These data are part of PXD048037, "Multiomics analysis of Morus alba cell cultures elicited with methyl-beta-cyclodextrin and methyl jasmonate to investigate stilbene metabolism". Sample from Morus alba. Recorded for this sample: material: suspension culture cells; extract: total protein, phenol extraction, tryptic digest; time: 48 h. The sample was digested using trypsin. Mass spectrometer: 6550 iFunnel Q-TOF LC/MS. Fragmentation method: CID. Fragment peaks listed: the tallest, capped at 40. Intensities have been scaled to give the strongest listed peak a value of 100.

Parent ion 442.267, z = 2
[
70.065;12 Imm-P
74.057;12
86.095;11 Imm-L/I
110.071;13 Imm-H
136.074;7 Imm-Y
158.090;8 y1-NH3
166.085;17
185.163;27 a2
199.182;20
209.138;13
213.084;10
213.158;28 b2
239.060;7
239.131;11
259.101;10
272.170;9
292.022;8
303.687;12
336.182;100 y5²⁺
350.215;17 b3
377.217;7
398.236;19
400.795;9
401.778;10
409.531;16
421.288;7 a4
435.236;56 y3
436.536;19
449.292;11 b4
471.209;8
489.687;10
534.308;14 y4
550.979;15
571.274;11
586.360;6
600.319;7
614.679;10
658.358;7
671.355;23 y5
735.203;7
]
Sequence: VIHVPYR
Confidence: 60%
Alternatives: none in contention